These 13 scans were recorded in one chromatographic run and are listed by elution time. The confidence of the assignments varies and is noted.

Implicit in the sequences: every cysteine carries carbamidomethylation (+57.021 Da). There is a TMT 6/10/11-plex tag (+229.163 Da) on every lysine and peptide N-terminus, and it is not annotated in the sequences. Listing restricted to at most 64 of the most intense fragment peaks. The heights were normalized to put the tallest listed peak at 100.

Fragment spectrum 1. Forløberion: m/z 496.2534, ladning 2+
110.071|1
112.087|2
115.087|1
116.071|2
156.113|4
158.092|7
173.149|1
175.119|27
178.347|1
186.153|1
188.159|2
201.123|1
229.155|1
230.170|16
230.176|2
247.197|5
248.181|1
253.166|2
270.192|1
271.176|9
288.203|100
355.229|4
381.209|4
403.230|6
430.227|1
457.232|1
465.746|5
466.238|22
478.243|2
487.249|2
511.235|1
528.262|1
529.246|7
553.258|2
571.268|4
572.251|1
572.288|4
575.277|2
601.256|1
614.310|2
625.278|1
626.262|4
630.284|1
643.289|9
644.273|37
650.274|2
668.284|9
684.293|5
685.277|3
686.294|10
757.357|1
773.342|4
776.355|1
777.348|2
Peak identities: nothing assigned
Putative IDs: unknown

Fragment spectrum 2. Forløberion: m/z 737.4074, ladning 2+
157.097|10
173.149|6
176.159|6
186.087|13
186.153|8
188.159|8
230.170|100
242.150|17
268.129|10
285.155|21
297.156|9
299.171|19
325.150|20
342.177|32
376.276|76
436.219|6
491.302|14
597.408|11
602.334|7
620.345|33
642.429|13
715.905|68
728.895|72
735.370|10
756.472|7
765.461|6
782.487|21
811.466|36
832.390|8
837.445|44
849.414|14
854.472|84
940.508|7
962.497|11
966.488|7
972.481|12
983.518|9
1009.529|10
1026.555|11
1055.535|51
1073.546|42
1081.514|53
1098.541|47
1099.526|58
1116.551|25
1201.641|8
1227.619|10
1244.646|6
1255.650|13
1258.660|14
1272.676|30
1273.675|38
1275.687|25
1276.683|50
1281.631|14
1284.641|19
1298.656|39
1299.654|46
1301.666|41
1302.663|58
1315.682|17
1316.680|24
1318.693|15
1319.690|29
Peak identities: nothing assigned
Putative IDs: not identified

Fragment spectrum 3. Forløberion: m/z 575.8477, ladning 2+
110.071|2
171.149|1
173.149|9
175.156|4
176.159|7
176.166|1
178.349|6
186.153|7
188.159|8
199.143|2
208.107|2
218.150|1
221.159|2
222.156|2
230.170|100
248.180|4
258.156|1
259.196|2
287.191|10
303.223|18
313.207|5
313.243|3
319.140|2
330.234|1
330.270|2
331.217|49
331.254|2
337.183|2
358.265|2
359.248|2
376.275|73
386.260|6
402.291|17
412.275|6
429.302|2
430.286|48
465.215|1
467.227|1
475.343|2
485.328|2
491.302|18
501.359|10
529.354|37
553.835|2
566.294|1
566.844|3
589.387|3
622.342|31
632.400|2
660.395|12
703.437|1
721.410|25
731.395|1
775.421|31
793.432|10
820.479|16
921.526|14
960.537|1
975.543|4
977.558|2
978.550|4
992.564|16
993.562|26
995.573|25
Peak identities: nothing assigned
Putative IDs: unknown

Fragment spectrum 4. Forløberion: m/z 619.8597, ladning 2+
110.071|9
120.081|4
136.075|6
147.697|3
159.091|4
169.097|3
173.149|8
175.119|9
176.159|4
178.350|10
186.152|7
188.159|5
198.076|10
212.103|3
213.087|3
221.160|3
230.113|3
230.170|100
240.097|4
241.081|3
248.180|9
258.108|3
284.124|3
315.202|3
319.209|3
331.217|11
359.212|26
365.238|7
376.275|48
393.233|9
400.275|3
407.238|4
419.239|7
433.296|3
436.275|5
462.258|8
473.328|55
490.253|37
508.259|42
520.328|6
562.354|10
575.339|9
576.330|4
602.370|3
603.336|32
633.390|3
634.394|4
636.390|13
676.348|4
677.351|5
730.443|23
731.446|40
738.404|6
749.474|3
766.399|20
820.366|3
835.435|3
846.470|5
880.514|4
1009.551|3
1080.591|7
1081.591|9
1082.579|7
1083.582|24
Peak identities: nothing assigned
Putative IDs: no peptide assigned

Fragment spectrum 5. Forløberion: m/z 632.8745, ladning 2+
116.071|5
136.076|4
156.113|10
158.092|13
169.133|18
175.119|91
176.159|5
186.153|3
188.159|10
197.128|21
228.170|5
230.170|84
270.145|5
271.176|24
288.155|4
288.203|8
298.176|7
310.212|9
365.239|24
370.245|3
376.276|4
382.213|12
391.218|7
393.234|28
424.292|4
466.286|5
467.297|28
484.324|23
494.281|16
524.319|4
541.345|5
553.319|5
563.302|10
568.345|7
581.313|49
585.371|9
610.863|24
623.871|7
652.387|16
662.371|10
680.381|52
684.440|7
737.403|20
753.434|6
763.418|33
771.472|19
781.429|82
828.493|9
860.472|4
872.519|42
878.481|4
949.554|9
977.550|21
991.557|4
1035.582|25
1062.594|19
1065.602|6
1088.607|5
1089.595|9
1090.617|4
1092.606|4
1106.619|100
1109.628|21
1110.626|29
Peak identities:
158.092,y1-NH3
175.119,y1
230.170,intact tag
298.176,int SPL
310.212,int PLV
370.245,y3-NH3
382.213,b5-H2O^2
391.218,b5^2
467.297,y4-NH3
484.324,y4
623.871,precursor-H2O^2
753.434,a5
763.418,b5-H2O
781.429,b5
860.472,b6-H2O
878.481,b6
991.557,b7
1090.617,b8
Putative IDs: {"GHNRSPLVR": "30%"}

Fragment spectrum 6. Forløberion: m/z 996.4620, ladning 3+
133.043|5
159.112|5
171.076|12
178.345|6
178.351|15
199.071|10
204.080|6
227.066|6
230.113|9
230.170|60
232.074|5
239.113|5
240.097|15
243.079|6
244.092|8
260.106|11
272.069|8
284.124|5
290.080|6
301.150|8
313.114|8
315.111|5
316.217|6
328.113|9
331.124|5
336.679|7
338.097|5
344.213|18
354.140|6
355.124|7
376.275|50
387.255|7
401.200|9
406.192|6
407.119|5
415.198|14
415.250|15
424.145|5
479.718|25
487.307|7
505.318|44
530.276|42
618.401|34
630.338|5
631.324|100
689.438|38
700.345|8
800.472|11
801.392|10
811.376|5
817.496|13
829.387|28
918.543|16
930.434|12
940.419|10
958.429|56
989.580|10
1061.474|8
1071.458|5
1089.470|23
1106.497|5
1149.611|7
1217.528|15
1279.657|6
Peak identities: nothing assigned
Putative IDs: unknown

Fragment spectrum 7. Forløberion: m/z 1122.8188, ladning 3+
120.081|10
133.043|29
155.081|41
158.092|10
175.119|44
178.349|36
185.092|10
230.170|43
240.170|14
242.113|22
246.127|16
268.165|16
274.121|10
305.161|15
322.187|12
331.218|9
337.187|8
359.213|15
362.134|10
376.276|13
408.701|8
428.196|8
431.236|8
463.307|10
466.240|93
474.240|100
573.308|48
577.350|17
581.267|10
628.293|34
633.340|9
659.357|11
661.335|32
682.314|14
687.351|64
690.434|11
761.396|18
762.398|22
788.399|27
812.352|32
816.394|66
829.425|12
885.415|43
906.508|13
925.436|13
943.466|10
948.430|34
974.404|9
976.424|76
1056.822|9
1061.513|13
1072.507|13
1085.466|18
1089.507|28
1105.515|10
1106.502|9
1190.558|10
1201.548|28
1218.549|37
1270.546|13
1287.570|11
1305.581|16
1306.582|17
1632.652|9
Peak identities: nothing assigned
Putative IDs: not identified
A peptide near this m/z would explain some peaks: GESASPANEEITEEQNGTANGFSEINSK (3+), giving y1 376.276, y2 463.307, y3 577.350, b5 661.335, y4 690.434, b7 829.425, y6 906.508, b8 943.466, b9 1072.507, b10 1201.548

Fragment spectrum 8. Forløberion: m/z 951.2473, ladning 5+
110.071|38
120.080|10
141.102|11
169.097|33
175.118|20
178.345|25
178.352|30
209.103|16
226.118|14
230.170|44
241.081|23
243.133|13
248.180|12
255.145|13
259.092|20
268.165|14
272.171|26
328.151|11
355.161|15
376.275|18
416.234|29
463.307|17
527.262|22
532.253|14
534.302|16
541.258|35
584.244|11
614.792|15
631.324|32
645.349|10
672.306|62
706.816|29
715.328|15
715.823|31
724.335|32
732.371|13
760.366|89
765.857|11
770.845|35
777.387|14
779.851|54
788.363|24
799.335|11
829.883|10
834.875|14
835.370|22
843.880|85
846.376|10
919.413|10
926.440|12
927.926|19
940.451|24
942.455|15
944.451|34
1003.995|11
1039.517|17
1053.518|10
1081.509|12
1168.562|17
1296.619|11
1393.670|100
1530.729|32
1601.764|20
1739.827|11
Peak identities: nothing assigned
Putative IDs: no peptide assigned

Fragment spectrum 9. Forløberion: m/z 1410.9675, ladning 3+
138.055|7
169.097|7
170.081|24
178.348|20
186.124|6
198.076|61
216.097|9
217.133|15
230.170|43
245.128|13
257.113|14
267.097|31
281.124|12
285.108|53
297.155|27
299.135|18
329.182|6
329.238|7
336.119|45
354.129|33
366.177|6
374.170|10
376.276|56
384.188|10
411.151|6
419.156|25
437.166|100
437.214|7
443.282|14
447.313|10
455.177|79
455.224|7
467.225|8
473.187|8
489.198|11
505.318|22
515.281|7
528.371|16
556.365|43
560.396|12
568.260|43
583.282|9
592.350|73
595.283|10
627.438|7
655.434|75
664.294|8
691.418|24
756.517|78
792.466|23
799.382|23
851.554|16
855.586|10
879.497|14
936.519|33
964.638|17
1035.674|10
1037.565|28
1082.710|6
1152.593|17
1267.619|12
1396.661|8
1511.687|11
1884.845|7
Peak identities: nothing assigned
Putative IDs: no peptide assigned

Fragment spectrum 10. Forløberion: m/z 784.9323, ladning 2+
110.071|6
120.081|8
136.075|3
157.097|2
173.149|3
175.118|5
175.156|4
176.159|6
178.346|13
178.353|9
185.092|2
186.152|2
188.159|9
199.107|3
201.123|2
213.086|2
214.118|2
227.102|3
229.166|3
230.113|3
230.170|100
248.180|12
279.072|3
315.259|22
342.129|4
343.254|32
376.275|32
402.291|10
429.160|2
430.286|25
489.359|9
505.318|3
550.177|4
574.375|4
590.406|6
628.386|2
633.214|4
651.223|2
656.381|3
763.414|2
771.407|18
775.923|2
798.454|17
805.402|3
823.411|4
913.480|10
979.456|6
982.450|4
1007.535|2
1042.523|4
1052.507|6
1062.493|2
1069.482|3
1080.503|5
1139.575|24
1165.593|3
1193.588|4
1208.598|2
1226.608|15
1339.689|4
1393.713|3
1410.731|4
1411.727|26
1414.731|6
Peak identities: nothing assigned
Putative IDs: unidentified

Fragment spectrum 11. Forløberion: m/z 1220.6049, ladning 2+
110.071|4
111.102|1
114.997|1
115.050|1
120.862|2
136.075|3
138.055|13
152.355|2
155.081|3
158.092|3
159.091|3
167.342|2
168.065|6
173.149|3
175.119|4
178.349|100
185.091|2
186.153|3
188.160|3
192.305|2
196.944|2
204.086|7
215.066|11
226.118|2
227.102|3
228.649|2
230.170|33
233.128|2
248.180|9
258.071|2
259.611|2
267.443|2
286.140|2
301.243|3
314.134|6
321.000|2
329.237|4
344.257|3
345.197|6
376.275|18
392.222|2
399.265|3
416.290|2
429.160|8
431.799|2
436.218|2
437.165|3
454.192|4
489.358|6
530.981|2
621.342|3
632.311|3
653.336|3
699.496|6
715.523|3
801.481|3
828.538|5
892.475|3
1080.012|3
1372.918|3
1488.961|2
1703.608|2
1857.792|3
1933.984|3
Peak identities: nothing assigned
Putative IDs: no reliable match

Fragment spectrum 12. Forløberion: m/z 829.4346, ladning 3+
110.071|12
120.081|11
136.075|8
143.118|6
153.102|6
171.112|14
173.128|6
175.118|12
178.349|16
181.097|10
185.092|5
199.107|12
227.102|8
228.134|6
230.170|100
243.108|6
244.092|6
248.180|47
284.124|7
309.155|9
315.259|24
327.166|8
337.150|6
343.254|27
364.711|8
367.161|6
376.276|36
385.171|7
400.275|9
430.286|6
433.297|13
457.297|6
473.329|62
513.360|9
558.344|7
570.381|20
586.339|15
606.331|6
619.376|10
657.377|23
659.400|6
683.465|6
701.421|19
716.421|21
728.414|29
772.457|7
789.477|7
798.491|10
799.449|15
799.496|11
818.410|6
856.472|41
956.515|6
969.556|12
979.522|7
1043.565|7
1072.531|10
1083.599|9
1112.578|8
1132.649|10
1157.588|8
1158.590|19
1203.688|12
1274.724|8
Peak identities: nothing assigned
Putative IDs: not identified

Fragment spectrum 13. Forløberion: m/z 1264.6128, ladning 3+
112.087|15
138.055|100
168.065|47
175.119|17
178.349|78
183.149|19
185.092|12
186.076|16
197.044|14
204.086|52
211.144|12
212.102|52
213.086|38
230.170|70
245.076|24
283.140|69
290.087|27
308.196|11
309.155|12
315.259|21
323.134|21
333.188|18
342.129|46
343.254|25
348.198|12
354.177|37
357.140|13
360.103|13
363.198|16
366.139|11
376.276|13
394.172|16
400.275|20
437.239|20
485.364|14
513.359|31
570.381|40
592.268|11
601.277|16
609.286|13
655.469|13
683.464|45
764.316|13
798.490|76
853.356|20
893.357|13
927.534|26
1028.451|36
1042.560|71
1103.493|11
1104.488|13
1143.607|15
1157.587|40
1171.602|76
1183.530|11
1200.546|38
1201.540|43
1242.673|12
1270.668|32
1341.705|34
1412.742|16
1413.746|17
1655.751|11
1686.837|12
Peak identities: nothing assigned
Putative IDs: unidentified

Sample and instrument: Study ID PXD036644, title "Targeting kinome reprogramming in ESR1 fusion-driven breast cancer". The study covers Homo sapiens and Mus musculus. Sample details: material: patient-derived xenograft tumor; clinical group: ER-positive breast cancer; fraction: 05. Enzymatic digestion was performed using trypsin. Recorded with HCD fragmentation (instrument: LTQ Orbitrap).